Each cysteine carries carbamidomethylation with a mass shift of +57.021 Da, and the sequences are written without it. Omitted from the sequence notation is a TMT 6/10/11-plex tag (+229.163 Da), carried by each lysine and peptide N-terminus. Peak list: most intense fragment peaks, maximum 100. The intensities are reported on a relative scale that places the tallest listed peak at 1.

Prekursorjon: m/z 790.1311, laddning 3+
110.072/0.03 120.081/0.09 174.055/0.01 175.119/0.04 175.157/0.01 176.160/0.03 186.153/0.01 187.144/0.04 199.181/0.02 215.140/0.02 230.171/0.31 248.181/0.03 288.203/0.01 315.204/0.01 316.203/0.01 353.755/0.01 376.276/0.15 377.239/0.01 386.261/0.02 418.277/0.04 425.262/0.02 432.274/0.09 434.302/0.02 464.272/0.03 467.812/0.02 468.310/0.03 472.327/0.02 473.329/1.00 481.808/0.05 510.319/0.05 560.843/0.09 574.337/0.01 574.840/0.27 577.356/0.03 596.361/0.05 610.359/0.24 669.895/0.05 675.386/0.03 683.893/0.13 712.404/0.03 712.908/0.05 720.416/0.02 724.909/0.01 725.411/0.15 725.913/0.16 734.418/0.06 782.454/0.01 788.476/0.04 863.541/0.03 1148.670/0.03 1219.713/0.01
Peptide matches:
1. FKEVGEAFTILSDPK [99%]
Elemental formula: C102[13C]12H181N20[15N]3O30
Calculated monoisotopic mass: 2367.3658 Da
Precursor error: +2.4 ppm
Explained intensity: 79%
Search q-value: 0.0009
Source protein: DnaJ homolog subfamily C member 7 (Dnajc7, Q9QYI3)
Observed mass: 2367.371 Da
Fragment annotation:
ion	m/z
y1 +K	376.276
y2 +P	473.329
y4 +SD	675.386
y5 +L	788.476
b1 +F	377.239
b3 +KE	863.541
b3 2+	432.274
b4 2+ +V	481.808
b5 2+ +G	510.319
b6 +E	1148.670
b6 2+	574.840
b7 +A	1219.713
b7 2+	610.359
b8 2+ +F	683.893
b9 2+ +T	734.418
b9-H2O 2+	725.411
b10-NH3 2+	782.454
int(TI-CO)	187.144
int(TI)	215.140
F immonium	120.081
tag ion	230.171
b9-H2O 2+ isotope	725.913

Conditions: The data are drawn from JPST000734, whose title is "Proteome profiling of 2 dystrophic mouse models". The sample originates from Mus musculus. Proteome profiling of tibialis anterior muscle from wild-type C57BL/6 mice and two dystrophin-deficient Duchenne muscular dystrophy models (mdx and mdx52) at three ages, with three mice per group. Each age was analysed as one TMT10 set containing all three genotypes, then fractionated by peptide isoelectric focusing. Sample conditions: strain: C57BL/6 background; material: tibialis anterior muscle; health: mixed: healthy and Duchenne muscular dystrophy models; time: 80 weeks of age; multiplexed genotypes: wild type, mdx, mdx52 (3 mice each); fraction: IEF fraction 62. Proteins were cut into peptides with trypsin. Spectra were acquired by HCD fragmentation; the instrument was Q Exactive.